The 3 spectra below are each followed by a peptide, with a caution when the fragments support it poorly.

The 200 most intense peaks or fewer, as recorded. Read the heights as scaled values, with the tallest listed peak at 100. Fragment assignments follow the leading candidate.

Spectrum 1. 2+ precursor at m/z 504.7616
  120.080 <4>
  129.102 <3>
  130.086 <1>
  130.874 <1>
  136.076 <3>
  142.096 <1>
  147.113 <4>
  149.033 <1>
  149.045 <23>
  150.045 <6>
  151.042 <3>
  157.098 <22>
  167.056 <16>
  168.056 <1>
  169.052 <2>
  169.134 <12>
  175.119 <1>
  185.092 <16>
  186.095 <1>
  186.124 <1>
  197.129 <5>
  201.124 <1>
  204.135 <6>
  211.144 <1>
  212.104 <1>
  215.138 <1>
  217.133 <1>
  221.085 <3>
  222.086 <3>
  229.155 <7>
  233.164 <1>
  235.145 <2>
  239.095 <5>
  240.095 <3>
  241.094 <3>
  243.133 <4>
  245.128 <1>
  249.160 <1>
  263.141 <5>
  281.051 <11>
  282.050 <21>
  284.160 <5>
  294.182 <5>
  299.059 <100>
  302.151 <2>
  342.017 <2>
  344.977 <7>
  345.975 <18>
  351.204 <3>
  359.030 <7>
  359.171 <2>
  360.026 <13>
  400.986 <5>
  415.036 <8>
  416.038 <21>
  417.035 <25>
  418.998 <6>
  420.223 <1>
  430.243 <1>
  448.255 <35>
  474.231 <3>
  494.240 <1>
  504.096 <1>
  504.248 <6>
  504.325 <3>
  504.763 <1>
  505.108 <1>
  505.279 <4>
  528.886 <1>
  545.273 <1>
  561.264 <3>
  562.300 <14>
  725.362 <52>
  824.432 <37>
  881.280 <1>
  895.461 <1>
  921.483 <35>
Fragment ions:
ion	m/z
imm. F	120.080
y1-H2O	129.102
y1-NH3	130.086
imm. Y	136.076
y1	147.113
a2	157.098
b2	185.092
b2 13C	186.095
y2-H2O	186.124
y2	204.135
b3	284.160
int. PFG	302.151
y3	351.204
int. NPF	359.171
y4-H2O	430.243
y4	448.255
parent++	504.763
y5-NH3	545.273
b5	561.264
y5	562.300
y6	725.362
y7	824.432
y8	921.483
Suggested sequence: SPVYNPFGK - 0.99
Intensity explained: 40%; Protein: Calpain-7-like isoform X1 (LOC113498687, A0A7E5W1U8); Location: 307-315; Residues the ladder does not order: none

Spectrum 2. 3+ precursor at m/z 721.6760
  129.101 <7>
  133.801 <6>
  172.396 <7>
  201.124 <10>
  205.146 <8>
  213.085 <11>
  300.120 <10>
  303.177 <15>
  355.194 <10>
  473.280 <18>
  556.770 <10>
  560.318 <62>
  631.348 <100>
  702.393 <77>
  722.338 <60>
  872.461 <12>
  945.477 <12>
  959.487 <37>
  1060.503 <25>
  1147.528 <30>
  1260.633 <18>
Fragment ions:
ion	m/z
int. SL	201.124
int. PD	213.085
int. PDS	300.120
y3	303.177
y5	473.280
y6	560.318
y7	631.348
y8	702.393
y10	945.477
y11	1060.503
y12	1147.528
y13	1260.633
Suggested sequence: SSLSAGTPDSLSDNEAASGLGAR - 0.90
Intensity explained: 71%; Residues the ladder does not order: S1-S10, N14-E15, G19-L20, G21-R23

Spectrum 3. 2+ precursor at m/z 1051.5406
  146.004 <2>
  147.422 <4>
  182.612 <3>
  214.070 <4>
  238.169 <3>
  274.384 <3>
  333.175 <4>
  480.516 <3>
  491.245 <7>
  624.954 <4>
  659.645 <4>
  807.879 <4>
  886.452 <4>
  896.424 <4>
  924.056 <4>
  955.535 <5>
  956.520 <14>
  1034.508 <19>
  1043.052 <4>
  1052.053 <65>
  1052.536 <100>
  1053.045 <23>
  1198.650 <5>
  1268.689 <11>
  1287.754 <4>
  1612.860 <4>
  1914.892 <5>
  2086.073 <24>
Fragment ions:
ion	m/z
y3	333.175
y5	491.245
b8	955.535
b11	1268.689
Suggested sequence: RLLQSELDELANTQGTADK - 0.60

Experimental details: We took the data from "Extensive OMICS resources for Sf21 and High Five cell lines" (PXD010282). The study's record names Spodoptera frugiperda and Trichoplusia ni. Digestion: trypsin. Charge deconvolution was applied to those fragments whose charge was readable.